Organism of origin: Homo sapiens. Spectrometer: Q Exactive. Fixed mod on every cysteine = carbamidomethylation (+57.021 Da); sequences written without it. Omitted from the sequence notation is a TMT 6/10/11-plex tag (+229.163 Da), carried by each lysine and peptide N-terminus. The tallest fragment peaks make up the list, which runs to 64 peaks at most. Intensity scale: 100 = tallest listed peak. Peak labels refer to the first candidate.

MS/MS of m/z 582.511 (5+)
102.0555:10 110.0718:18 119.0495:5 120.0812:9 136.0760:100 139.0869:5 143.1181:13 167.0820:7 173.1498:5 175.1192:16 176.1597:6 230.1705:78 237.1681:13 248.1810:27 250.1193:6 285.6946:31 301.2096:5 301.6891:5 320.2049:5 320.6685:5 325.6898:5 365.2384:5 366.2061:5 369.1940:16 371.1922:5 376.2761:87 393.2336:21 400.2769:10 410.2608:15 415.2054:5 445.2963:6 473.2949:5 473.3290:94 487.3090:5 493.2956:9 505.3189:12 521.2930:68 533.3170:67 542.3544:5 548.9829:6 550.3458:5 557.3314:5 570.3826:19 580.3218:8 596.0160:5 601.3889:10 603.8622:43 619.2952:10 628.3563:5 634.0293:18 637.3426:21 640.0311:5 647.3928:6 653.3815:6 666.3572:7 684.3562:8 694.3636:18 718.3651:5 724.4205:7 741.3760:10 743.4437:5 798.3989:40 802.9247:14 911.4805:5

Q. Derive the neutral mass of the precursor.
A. Result 2907.519 Da; calc: (m/z − 1.00728) × 5.

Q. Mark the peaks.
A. immonium Y (136.08), whole tag (230.17), y2++ (237.17), y3++ (285.69), a1+ (365.24), y1+ (376.28), b1+ (393.23), int NSGR (415.21), y2+ (473.33), a2+ (493.30), b2+ (521.29), y3+ (570.38), y9++ (603.86), int PPRTAN (637.34), b3+ (684.36), y10++ (694.36), b4+ (741.38), y12-H3PO4++ (743.44), b5+ (798.40), b13-H3PO4++ (802.92), b6+ (911.48)

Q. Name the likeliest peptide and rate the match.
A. YQYGGLNSGRPVT(ph)PPRTANPPK
Match confidence: fairly high, 90%
Competing matches: YQYGGLNS(ph)GRPVTPPRTANPPK [very low, 5%]

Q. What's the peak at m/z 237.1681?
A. At m/z 237.1681 the ion is y2++, which denotes the last 2 residues (PK), charge 2+.

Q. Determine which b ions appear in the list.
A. b1, b2, b3, b4, b5 and b6.

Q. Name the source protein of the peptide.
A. Serine/threonine-protein phosphatase PP1-beta catalytic subunit (PPP1CB, P62140), residues 304 to 325.

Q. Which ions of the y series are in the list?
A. y1, y2, y3, y9 and y10.